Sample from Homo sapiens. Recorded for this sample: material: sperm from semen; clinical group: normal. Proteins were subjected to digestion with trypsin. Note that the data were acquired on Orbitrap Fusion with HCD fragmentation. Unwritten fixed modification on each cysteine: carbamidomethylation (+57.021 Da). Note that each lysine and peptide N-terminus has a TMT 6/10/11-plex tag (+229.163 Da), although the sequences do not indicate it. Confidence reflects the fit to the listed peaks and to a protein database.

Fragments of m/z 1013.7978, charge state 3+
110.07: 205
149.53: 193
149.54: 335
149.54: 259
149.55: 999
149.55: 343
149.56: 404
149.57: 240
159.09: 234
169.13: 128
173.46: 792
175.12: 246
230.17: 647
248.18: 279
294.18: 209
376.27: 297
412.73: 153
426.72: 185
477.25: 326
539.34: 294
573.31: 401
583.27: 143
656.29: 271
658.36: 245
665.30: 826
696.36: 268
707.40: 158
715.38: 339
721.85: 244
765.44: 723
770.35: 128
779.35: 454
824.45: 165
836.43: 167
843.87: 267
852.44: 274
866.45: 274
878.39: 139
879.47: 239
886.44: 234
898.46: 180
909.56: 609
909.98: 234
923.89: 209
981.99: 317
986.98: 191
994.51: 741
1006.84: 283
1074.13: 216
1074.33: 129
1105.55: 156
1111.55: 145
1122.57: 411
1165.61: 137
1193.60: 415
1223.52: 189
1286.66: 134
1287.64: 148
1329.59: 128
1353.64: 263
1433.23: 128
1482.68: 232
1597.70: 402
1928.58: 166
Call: LAEDGHTCTDIDECAQGAGILCTFR 0.99
Mods: only the fixed ones
Matched intensity: 45%
Cleavages seen: 15 of 24
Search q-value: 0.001
Taxon: Homo sapiens
Observed mass: 3038.372 Da
Order not fixed by the main ion series: L1-D4, C8-D10, G17-A18, G19-I20, C22-F24
Ions assigned: b10 2+ = 665.30; y9 = 994.51; cleaved tag = 230.17; b12 2+ = 779.35; y11 = 1193.60; y10 = 1122.57; y14 = 1597.70; b5 = 715.38; b7 2+ = 477.25; b6 = 852.44; y7 = 866.45; b10-H2O 2+ = 656.29; y5 = 696.36; b13 2+ = 843.87; y12 = 1353.64; y1 = 175.12; b4 = 658.36; b11 2+ = 721.85; y13 = 1482.68; b14 2+ = 923.89; immonium H = 110.07; b6 2+ = 426.72; a6 = 824.45; y10-NH3 = 1105.55; y4 = 583.27; b12-H2O 2+ = 770.35; b10 = 1329.59